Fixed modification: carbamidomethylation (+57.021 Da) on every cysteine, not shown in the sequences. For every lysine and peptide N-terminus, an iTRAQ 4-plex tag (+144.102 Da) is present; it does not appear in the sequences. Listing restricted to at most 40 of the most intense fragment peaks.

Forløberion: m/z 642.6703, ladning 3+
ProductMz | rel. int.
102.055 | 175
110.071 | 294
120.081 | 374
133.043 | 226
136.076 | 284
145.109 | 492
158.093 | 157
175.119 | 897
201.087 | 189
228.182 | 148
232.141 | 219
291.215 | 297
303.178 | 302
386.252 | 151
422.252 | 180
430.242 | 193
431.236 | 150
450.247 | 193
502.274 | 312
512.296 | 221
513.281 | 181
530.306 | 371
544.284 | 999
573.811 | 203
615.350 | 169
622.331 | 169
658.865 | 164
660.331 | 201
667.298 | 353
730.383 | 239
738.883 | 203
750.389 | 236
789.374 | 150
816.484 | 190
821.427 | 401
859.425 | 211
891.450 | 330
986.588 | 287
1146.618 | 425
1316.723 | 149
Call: SAFCGICGLKPTGNR, 0.99
Elemental formula: C76[13C]6H136N24[15N]2O23S2; Calculated monoisotopic mass: 1924.9855 Da; Error: +1.8 ppm; Bonds covered: 10 of 14; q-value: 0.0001; Protein match: Fatty-acid amide hydrolase 1 (Faah, O08914); Protein positions: 246-260; Species: Mus musculus; Residues whose order the peaks leave open: G8-L9, P11-N14
Fragment ions: imm(F) (120.081) | imm(C(cam)) (133.043) | intact tag (145.109) | y1-NH3 (158.093) | y1 (175.119) | b1 (232.141) | b2 (303.178) | a3 (422.252) | b3 (450.247) | y5 (544.284) | y9^2 (573.811) | y11^2 (658.865) | b5 (667.298) | y12^2 (738.883) | y6 (816.484) | y8 (986.588) | y9 (1146.618) | y11 (1316.723)

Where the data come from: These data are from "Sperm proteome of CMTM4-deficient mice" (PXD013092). The specimen is from Mus musculus. Recorded for this sample: material: sperm; itraq mix: Cmtm4 knockout and wild type. For digestion, trypsin was used. The mass spectrometer was Q Exactive.